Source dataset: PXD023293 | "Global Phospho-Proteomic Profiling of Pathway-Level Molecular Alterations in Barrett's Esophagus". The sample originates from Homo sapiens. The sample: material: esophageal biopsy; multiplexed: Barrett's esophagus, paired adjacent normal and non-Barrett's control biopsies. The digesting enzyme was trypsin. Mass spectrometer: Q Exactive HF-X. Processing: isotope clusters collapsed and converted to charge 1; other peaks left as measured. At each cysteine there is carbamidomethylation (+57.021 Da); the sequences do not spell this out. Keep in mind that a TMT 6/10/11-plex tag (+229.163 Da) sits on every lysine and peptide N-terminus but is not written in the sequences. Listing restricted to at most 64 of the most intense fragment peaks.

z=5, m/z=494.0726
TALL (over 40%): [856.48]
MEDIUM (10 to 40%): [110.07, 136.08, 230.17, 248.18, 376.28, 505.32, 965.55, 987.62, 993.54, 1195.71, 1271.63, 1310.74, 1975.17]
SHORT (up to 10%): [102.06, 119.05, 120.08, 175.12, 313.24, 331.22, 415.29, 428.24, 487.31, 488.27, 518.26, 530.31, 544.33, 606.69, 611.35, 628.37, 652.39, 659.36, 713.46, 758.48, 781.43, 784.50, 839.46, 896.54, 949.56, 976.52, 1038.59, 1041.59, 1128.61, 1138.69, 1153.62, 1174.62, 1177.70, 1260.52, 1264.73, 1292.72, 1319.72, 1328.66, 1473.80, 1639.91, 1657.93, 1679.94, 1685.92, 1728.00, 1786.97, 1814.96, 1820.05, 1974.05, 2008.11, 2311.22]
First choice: RQNLDHYN[+0.9840]GKEFEK
How sure: 99%
Runners-up: nothing close
Modifications: deamidation on N8
Molecular formula: C101[13C]12H175N26[15N]3O32
Precursor error: -0.2 ppm
Explained intensity: 77%
Cleavages seen: 10 of 13
From protein: Sickle tail protein homolog (KIAA1217, Q5T5P2)
Stretches of unproven order: R1-N3, L4-D5
Marked peaks:
856.48,b_5
993.54,b_6
136.08,Y immonium
1195.71,y_6
110.07,H immonium
1310.74,y_7
230.17,tag ion
376.28,y_1
1271.63,b_8
965.55,a_6
505.32,y_2
120.08,F immonium
652.39,y_3
1292.72,y_7-H2O
1786.97,a_11
976.52,b_6-NH3
1473.80,y_8
1814.96,b_11
487.31,y_2-H2O
1685.92,b_10
544.33,int GKE
488.27,b_6-H2O 2+
1328.66,b_9
1138.69,y_5
1177.70,y_6-H2O
415.29,int GK
781.43,y_4
611.35,b_3-NH3
102.06,E immonium
530.31,int N[+0.9840]GK
839.46,b_5-NH3
628.37,b_3
1657.93,a_10
659.36,int N[+0.9840]GKE